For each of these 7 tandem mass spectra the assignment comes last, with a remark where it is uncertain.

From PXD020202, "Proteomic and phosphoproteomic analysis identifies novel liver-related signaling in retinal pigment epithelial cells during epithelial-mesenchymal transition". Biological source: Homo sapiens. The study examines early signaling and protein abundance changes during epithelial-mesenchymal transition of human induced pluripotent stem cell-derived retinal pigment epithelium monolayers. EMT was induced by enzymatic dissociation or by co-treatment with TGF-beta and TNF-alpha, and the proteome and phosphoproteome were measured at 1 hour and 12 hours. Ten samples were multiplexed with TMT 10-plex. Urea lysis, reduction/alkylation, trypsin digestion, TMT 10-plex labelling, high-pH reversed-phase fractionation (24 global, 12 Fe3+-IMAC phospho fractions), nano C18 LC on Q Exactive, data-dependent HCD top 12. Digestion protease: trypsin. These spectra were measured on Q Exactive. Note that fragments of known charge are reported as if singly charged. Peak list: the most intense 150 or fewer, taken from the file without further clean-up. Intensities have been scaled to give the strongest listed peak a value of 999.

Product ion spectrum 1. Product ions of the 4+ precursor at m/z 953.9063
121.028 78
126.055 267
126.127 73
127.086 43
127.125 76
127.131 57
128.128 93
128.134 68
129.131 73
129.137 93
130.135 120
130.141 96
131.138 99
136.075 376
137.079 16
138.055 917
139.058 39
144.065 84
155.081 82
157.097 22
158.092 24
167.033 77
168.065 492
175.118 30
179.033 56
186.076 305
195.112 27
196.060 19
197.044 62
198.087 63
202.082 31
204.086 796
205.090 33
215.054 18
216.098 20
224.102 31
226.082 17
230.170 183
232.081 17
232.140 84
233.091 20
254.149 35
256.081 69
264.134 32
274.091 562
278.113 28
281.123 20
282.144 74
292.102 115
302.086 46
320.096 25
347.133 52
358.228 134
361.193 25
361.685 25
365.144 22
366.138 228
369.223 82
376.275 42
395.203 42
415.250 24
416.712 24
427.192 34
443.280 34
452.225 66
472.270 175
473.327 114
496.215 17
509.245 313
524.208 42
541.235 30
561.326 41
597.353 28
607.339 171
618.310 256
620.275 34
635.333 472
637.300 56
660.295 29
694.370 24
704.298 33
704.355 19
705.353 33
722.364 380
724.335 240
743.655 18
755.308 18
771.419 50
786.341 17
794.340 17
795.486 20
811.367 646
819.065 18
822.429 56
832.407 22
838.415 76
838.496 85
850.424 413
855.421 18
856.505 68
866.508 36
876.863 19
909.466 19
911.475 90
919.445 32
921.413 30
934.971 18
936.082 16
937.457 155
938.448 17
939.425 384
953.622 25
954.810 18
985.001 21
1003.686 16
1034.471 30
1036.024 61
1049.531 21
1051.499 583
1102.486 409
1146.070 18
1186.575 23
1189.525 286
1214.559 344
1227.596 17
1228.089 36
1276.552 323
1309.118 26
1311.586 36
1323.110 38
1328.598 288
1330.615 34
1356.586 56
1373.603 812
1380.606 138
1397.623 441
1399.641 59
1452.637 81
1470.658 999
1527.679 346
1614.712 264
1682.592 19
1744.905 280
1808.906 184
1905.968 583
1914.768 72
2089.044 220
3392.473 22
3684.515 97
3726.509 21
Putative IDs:
- [+229.1629]-QGGYSQSNYNS[+79.9663]PGSGQNYSGPPSSYQSSQGGYGR	strong, 90%
- [+229.1629]-QGGYSQSNYNSPGS[+79.9663]GQNYSGPPSSYQSSQGGYGR	very weak, 5%
These differ only in where the modification sits.
Assignments for the leading candidate: 1470.658 y14 | 1373.603 y13 | 811.367 y8 | 1051.499 b8 | 635.333 b4 | 1397.623 b11-H3PO4 | 850.424 b6 | 1102.486 y10 | 939.425 y9 | 722.364 b5 | 136.075 imm. Y | 1527.679 y15 | 1214.559 b9 | 1276.552 y12 | 509.245 y5 | 1328.598 b10 | 1189.525 y11 | 1614.712 y16 | 618.310 b4-NH3 | 724.335 y7 | 230.170 cleaved tag | 472.270 b3 | 607.339 a4 | 937.457 b7 | 358.228 b1 | 130.135 reporter ion | 131.138 reporter ion | 130.141 reporter ion | 128.128 reporter ion | 129.137 reporter ion | 232.140 y2 | 155.081 PG internal | 1452.637 y14-H2O | 127.125 reporter ion | 282.144 PPS internal | 129.131 reporter ion | 126.127 reporter ion | 128.134 reporter ion | 452.225 y4 | 198.087 SQ-H2O internal | 127.131 reporter ion | 1356.586 y13-NH3 | 822.429 a6 | 637.300 y6 | 347.133 SNY-H2O internal | 127.086 PG-CO internal | 395.203 y3 | 1311.586 b10-NH3 | 620.275 y6-NH3 | 427.192 PGSGQ internal | 919.445 b7-H2O | 264.134 PPS-H2O internal | 202.082 SN internal | 541.235 PGSGQN internal | 1034.471 b8-NH3 | 921.413 y9-H2O | 175.118 y1 | 660.295 PPSSYQ internal | 278.113 NY internal | 195.112 PP internal | 158.092 y1-NH3 | 694.370 a5 | 415.250 b2 | 832.407 b6-H2O | 365.144 SNY internal | 216.098 SQ internal | 704.355 b5-H2O | 909.466 a7 | 794.340 y8-NH3 | 137.079 imm. Y isotope

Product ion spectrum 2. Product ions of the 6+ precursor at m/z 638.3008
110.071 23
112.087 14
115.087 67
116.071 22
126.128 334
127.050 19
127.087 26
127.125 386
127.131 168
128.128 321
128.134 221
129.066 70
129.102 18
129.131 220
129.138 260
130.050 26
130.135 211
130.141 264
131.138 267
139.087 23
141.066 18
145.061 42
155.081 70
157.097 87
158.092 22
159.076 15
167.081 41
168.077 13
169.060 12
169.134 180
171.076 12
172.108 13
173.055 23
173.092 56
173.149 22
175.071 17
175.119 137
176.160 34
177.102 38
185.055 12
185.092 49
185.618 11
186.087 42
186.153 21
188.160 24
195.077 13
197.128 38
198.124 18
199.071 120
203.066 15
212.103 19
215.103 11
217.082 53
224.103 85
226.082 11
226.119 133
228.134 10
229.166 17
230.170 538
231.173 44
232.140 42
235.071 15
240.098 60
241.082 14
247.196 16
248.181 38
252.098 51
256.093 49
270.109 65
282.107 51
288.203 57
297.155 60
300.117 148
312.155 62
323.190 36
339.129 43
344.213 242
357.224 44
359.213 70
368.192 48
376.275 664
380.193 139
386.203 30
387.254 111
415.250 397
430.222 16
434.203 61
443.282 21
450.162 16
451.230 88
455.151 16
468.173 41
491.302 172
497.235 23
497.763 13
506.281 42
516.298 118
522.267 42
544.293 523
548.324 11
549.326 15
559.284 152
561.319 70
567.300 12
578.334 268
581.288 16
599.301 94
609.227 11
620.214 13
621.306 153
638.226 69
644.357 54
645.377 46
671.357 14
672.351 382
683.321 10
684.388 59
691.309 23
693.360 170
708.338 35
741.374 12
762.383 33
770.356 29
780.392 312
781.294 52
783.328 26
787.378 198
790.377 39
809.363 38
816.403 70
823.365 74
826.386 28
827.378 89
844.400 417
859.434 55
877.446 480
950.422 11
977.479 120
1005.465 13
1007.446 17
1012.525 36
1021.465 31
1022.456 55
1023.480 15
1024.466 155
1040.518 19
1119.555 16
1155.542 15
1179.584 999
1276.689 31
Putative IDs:
- [+229.1629]-NAEQNGPVDGQGDNPGPQAAEQGTDTAVPSDSDK[+229.1629]	strong, 90%
Assignments: 376.275 y1 | 230.170 cleaved tag | 544.293 b3 | 877.446 y6 | 415.250 b2 | 127.125 reporter ion | 672.351 b4 | 126.128 reporter ion | 128.128 reporter ion | 780.392 y5 | 578.334 y3 | 131.138 reporter ion | 130.141 reporter ion | 129.138 reporter ion | 344.213 b1 | 128.134 reporter ion | 129.131 reporter ion | 130.135 reporter ion | 491.302 y2 | 693.360 y4 | 127.131 reporter ion | 300.117 PSD internal | 380.193 PGPQ internal | 516.298 a3 | 387.254 a2 | 451.230 PGPQA internal | 312.155 PVD internal | 297.155 PQA internal | 859.434 y6-H2O | 644.357 a4 | 282.107 PSD-H2O internal | 368.192 NGPV internal | 231.173 cleaved tag isotope | 522.267 PGPQAA internal | 762.383 y5-H2O | 826.386 b6-NH3 | 497.235 PVDGQ internal | 430.222 y6-H2O 2+

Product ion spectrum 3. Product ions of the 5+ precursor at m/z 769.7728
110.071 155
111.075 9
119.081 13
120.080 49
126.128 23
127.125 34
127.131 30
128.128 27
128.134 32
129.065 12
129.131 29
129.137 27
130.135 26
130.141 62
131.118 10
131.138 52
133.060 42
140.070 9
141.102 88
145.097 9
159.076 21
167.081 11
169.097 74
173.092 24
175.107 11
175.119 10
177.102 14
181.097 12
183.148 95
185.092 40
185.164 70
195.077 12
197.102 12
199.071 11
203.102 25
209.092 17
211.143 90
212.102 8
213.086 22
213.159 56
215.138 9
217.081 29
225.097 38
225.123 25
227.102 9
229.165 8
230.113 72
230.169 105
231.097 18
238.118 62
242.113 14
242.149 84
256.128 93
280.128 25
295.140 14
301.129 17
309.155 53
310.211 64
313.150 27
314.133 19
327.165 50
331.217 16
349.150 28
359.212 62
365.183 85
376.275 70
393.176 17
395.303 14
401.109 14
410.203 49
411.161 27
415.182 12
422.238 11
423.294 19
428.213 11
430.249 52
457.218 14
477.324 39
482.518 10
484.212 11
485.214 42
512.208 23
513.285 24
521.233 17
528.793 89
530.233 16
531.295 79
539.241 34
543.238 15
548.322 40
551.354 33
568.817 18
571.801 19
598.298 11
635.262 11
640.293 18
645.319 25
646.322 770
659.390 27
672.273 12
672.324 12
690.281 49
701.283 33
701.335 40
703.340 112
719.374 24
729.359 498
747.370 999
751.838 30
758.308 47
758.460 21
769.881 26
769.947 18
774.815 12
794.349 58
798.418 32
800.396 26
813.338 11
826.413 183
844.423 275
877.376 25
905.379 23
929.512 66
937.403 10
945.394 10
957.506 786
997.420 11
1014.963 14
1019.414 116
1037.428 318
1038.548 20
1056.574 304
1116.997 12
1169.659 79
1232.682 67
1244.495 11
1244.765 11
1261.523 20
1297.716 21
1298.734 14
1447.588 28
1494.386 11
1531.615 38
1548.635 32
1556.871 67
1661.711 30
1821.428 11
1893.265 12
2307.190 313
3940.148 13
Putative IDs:
- [+229.1629]-EATDTPIVIQPASATETTQLTADSHPSYHTDGFN	very strong, 99%
Assignments: 747.370 b5 | 957.506 b7 | 646.322 b4 | 729.359 b5-H2O | 1037.428 y9 | 1056.574 b8 | 844.423 b6 | 826.413 b6-H2O | 110.071 imm. H | 1019.414 y9-H2O | 230.169 cleaved tag | 183.148 PI-CO internal | 256.128 PAS internal | 211.143 PI internal | 141.102 PA-CO internal | 242.149 IQ internal | 531.295 b3 | 1169.659 b9 | 169.097 PA internal | 230.113 TQ internal | 185.164 IV-CO internal | 929.512 a7 | 310.211 PIV internal | 238.118 PAS-H2O internal | 130.141 reporter ion | 359.212 b1 | 213.159 IV internal | 131.138 reporter ion | 430.249 b2 | 327.165 PASA internal | 690.281 y6 | 120.080 imm. F | 133.060 y1 | 485.214 HPSY internal | 185.092 PS internal | 1531.615 y14-NH3 | 225.097 SH internal | 127.125 reporter ion | 551.354 PIVIQ internal | 701.283 PSYHTD internal | 1548.635 y14 | 128.134 reporter ion | 1661.711 y15 | 127.131 reporter ion | 129.131 reporter ion | 217.081 TD internal | 1447.588 y13 | 129.137 reporter ion | 411.161 ADSH internal | 128.128 reporter ion | 130.135 reporter ion | 203.102 TT internal | 280.128 y2 | 173.092 AT internal | 719.374 a5 | 513.285 b3-H2O | 126.128 reporter ion | 213.086 TE-H2O internal | 159.076 AS internal | 1297.716 b10 | 1261.523 y11 | 423.294 PIVI internal | 314.133 DTP internal | 231.097 TE internal | 301.129 YH internal | 331.217 a1 | 672.273 y6-H2O | 197.102 SH-CO internal | 774.815 y14 2+ | 415.182 TDTP internal | 175.107 TT-CO internal | 428.213 PASAT internal | 1244.495 y11-NH3 | 199.071 TD-H2O internal | 167.081 PS-H2O internal | 937.403 y17-NH3 2+ | 145.097 AT-CO internal | 111.075 imm. H isotope | 215.138 LT internal | 212.102 TQ-H2O internal

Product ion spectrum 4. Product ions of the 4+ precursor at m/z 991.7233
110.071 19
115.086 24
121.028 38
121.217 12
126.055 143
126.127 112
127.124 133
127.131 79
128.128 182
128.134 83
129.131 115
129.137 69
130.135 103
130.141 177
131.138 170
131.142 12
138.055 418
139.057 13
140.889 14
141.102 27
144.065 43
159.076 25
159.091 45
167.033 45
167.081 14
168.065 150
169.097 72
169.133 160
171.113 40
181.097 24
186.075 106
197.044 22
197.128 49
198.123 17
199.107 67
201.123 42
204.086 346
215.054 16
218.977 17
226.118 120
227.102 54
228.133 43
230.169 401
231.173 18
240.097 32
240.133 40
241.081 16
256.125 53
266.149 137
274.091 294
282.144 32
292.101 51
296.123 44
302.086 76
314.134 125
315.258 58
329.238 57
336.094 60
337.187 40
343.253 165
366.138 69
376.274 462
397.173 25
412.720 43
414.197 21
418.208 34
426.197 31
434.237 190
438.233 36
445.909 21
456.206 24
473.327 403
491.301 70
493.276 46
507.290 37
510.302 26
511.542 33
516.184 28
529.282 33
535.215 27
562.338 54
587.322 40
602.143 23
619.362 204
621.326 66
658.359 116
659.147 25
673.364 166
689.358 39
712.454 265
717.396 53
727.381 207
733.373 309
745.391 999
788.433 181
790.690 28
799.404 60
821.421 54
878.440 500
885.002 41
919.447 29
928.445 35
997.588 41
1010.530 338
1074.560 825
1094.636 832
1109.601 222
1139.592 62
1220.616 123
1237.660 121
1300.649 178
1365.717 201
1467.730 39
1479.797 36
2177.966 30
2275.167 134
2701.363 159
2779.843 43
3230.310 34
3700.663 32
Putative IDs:
- [+229.1629]-VEEASPPAVQQPTDPAS[+79.9663]PTVATT[+79.9663]PEPVGSDAGDK[+229.1629]	very weak, 35%
- [+229.1629]-VEEASPPAVQQPT[+79.9663]DPAS[+79.9663]PTVATTPEPVGSDAGDK[+229.1629]	very weak, 15%
- [+229.1629]-VEEASPPAVQQPTDPAS[+79.9663]PT[+79.9663]VATTPEPVGSDAGDK[+229.1629]	very weak, 10%
- [+229.1629]-VEEASPPAVQQPTDPAS[+79.9663]PTVAT[+79.9663]TPEPVGSDAGDK[+229.1629]	very weak, 10%
These differ only in where the modification sits.
Assignments for the leading candidate: 745.391 b5 | 1074.560 y9 | 878.440 y7 | 376.274 y1 | 230.169 cleaved tag | 1010.530 b8 | 1109.601 b9 | 727.381 b5-H2O | 619.362 y4 | 1365.717 b11 | 128.128 reporter ion | 1300.649 y11 | 130.141 reporter ion | 131.138 reporter ion | 266.149 y3-NH3 2+ | 127.124 reporter ion | 314.134 PTD internal | 1237.660 b10 | 658.359 b4 | 129.131 reporter ion | 126.127 reporter ion | 130.135 reporter ion | 128.134 reporter ion | 127.131 reporter ion | 491.301 y2 | 129.137 reporter ion | 336.094 PAS[+79.9663] internal | 329.238 b1 | 821.421 y6 | 717.396 a5 | 493.276 PPAVQ internal | 296.123 PTD-H2O internal | 587.322 b3 | 282.144 SPP internal | 456.206 PVGSD internal | 231.173 cleaved tag isotope | 131.142 reporter ion

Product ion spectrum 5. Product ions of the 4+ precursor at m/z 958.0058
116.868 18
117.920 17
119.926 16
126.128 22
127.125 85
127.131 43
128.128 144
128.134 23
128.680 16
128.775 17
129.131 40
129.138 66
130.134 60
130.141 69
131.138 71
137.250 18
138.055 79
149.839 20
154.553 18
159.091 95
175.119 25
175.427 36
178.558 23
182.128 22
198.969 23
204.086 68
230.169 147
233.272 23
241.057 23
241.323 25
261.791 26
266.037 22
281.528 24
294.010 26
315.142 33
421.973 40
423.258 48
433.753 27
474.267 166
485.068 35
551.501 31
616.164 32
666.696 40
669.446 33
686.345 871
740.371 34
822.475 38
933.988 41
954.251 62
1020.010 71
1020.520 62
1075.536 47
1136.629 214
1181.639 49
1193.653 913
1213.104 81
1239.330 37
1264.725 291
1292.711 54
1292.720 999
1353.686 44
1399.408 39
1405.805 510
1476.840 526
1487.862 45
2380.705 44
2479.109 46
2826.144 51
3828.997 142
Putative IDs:
- [+229.1629]-K[+229.1629]EEYQGVIAWQGDYGEFVIK[+229.1629]DPDEVAR	strong, 90%
Assignments: 1292.720 b7 | 1193.653 b6 | 686.345 y6 | 1476.840 b9 | 1405.805 b8 | 1264.725 a7 | 1136.629 b5 | 474.267 y4 | 230.169 cleaved tag | 128.128 reporter ion | 3828.997 precursor | 159.091 imm. W | 127.125 reporter ion | 131.138 reporter ion | 1020.010 y16 2+ | 130.141 reporter ion | 129.138 reporter ion | 130.134 reporter ion | 423.258 b3 2+ | 1075.536 y17-NH3 2+ | 127.131 reporter ion | 933.988 y14 2+ | 129.131 reporter ion | 315.142 WQ internal | 175.119 y1 | 128.134 reporter ion | 126.128 reporter ion

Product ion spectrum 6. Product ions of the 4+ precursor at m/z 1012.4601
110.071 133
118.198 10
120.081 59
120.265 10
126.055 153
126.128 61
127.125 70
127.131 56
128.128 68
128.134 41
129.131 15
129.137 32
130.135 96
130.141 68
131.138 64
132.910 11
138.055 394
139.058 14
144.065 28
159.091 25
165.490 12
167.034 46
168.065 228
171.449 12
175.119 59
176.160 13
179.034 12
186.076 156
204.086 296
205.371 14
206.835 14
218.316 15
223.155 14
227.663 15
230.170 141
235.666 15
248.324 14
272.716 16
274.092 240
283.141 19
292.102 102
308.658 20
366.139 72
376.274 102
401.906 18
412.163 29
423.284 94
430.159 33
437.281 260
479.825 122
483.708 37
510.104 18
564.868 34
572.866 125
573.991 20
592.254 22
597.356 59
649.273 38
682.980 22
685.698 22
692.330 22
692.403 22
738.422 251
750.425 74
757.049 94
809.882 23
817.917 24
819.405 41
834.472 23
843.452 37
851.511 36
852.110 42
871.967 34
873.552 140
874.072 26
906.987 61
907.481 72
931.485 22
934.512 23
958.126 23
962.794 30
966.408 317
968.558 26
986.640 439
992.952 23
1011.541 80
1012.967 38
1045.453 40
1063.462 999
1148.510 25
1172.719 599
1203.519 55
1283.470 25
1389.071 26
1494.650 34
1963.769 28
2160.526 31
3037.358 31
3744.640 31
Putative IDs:
- [+229.1629]-K[+229.1629]TGQIWPNDGEGAFHGDADGSFGT[+79.9663]PPGYGC[+57.0215]AADR	strong, 85%
Assignments: 1063.462 y10 | 1172.719 b6 | 986.640 b5 | 966.408 y9 | 437.281 b4 2+ | 230.170 cleaved tag | 873.552 b4 | 110.071 imm. H | 130.135 reporter ion | 757.049 b17 3+ | 907.481 b13 2+ isotope | 127.125 reporter ion | 130.141 reporter ion | 128.128 reporter ion | 131.138 reporter ion | 126.128 reporter ion | 906.987 b13 2+ | 175.119 y1 | 120.081 imm. F | 127.131 reporter ion | 1203.519 y12-H3PO4 | 128.134 reporter ion | 1045.453 y10-H2O | 649.273 y6 | 483.708 y9 2+ | 1494.650 y15-H3PO4 | 129.137 reporter ion | 1389.071 y28-H3PO4 2+ | 159.091 imm. W | 592.254 y5 | 129.131 reporter ion

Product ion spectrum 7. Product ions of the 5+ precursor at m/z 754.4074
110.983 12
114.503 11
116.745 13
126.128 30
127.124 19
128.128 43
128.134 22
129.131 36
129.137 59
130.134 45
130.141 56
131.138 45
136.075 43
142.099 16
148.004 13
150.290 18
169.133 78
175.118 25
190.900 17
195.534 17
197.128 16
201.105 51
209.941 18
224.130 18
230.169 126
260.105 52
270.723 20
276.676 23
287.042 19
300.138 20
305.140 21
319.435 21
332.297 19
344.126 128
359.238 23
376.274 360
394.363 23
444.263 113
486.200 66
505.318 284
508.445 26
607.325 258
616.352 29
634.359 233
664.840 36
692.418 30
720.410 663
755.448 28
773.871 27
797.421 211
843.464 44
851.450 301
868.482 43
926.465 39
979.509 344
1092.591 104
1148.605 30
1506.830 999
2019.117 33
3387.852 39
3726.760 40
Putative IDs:
- [+229.1629]-VDYIMQLPVPMDAALNK[+229.1629]EELLEYEEK[+229.1629]	strong, 90%
Assignments: 720.410 b4 | 376.274 y1 | 979.509 b6 | 851.450 b5 | 505.318 y2 | 607.325 b3 | 634.359 y3 | 797.421 y4 | 344.126 PMD internal | 230.169 cleaved tag | 444.263 b2 | 1092.591 b7 | 169.133 PV-CO internal | 486.200 PMDAA internal | 129.137 reporter ion | 130.141 reporter ion | 260.105 MQ internal | 130.134 reporter ion | 131.138 reporter ion | 136.075 imm. Y | 128.128 reporter ion | 926.465 y5 | 129.131 reporter ion | 126.128 reporter ion | 692.418 a4 | 616.352 y3-H2O | 128.134 reporter ion | 127.124 reporter ion | 197.128 PV internal